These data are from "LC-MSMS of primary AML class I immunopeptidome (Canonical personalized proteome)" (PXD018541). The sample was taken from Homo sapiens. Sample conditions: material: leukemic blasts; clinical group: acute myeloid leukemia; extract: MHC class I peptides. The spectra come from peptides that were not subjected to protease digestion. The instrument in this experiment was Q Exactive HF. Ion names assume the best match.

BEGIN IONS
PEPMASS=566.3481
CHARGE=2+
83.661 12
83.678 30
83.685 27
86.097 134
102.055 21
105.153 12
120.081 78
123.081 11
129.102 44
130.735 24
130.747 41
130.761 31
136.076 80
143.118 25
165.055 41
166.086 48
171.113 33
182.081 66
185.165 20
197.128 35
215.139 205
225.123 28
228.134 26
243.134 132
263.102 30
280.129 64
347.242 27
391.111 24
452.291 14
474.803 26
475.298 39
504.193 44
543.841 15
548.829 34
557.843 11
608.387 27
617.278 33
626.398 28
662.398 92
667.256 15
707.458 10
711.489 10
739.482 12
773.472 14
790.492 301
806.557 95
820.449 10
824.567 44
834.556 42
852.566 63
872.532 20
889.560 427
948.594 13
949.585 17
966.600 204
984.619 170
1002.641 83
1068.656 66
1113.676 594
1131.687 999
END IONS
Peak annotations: 166.09 y1, 280.13 y2, 662.40 y5, 790.49 y6, 889.56 y7, 1002.64 y8, 243.13 b2, 626.40 b5, 739.48 b6, 852.57 b7, 966.60 b8, 263.10 y2-NH3, 773.47 y6-NH3, 872.53 y7-NH3, 225.12 b2-H2O, 452.29 b4-H2O, 608.39 b5-H2O, 834.56 b7-H2O, 948.59 b8-H2O, 949.59 b8-NH3, 474.80 b8-H2O++, 475.30 b8-NH3++, 102.06 a1, 215.14 a2, 711.49 a6, 824.57 a7, 1131.69 precursor, 228.13 LN internal, 86.10 Imm-L/I, 120.08 Imm-F
Best hit: ELVKRILNF [confident, 99%]
PTMs: none
Calculated mass: 1130.6812 Da
Precursor error: +0.4 ppm
Explained intensity: 66%
Protein match: Protein DEK (DEK, P35659)
Residues: 174-182
Species: Homo sapiens
Measured neutral mass: 1130.682 Da